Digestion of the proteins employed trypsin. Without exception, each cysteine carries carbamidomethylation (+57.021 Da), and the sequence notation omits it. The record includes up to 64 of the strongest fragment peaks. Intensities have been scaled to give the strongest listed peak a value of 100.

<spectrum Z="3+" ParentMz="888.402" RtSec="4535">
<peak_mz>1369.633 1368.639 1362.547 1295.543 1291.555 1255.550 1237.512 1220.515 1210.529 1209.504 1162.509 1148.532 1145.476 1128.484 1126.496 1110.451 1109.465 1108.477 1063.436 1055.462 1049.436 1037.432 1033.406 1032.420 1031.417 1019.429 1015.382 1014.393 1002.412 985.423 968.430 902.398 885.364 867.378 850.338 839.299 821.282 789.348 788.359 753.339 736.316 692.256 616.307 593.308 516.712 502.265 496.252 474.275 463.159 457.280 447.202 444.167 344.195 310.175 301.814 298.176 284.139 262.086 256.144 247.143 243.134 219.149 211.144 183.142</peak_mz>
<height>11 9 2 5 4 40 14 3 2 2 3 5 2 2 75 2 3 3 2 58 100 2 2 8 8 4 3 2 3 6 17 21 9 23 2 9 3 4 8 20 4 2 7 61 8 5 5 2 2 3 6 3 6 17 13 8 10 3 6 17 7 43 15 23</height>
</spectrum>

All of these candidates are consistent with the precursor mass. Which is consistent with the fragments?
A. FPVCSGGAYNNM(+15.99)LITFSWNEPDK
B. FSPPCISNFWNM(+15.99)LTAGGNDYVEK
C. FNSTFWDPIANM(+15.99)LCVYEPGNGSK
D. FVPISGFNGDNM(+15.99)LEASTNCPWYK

Answer: D
Ion matches (b and y): 2 for A, 1 for B, 0 for C and 14 for D.

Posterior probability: 0.99
Assignments:
  1126.496 y9+
  593.308 y4+
  1055.462 y8+
  219.149 a2+
  1255.550 y10+
  867.378 y6+
  753.339 y5+
  968.430 y7+
  247.143 b2+
  310.175 y2+
  211.144 internal PI
  1237.512 y10-H2O+
  1369.633 y11+ 13C
  284.139 internal PW
  1368.639 y11+
  298.176 internal PIS
  616.307 internal PISGFN
  243.134 internal LE
  256.144 internal PW-CO
  344.195 b3+
  447.202 internal PWY
  502.265 internal PISGF
  496.252 y3+
  1148.532 b11+
  736.316 y5-NH3+
  1109.465 y9-NH3+
  444.167 internal CPW
  262.086 internal NM(+15.99)
  1108.477 y9-H2O+
  457.280 b4+
  463.159 internal STNC